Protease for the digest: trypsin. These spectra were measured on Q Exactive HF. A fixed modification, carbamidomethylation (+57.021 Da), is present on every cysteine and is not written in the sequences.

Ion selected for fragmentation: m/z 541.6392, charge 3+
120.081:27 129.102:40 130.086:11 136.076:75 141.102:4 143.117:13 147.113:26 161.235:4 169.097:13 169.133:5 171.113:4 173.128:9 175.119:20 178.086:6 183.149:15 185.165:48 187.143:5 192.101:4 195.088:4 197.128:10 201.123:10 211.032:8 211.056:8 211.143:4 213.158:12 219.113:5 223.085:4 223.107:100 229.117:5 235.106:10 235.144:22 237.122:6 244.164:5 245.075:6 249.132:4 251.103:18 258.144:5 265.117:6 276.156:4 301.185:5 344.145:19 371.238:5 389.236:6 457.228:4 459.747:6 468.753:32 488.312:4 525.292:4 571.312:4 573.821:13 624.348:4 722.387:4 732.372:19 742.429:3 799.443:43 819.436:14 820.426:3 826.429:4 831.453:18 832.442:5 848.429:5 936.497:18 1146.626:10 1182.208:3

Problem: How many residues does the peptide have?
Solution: The peptide is 15 residues long.

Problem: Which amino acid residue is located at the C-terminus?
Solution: Arginine, written R.

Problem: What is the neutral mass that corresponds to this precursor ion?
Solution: That works out to 1621.896 Da: (m/z − 1.00728) × 3.

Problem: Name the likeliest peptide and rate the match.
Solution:
  IVYTPLHGTGNVPVR (0.99)

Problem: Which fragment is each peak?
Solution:
immonium Y 136.076
a2 185.165
y8 799.443
y9^2 468.753
y1 175.119
y9 936.497
y11^2 573.821
b2 213.158
y11 1146.626
y9-H2O^2 459.747
y3 371.238
y12^2 624.348
y10^2 525.292
y7 742.429

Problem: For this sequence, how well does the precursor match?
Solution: Calculated m/z: 541.6386; error: +1.1 ppm.

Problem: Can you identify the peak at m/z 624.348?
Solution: m/z 624.348 = y12^2; the last 12 residues (TPLHGTGNVPVR), charge 2+.

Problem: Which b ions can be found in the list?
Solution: b2.